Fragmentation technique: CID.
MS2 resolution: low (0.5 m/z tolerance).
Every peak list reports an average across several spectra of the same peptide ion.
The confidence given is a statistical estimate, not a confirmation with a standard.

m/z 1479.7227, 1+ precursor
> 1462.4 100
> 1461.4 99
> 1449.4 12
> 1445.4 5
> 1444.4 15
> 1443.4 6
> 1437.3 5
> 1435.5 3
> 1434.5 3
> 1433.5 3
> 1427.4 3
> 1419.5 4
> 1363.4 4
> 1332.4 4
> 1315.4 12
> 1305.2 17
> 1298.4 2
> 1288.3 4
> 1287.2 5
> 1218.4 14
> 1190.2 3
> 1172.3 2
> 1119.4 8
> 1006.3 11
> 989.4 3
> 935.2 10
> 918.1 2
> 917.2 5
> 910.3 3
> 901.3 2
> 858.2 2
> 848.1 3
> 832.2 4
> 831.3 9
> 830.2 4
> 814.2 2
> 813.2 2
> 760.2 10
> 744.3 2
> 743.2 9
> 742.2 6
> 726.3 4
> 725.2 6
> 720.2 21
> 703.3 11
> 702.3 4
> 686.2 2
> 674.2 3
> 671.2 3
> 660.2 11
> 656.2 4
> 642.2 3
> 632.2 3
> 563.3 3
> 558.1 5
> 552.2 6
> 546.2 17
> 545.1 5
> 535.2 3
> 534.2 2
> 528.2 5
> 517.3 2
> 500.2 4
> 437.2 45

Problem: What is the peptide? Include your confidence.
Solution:
  FNVLASQPADFDR [0.99]

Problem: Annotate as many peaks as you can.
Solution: y3 437.2, y6 720.2, b7 760.2, y7-NH3 831.3, y7-NH3 isotope 832.2, y8 935.2, y9 1006.3, y11 1218.4, y12-NH3 1315.4, prec-H2O 1461.4, prec-NH3 1462.4

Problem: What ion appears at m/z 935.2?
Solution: m/z 935.2: y8, the last 8 residues (SQPADFDR), charge 1+.

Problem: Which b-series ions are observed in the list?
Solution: b7.

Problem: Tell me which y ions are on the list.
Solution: y3, y6, y8, y9 and y11.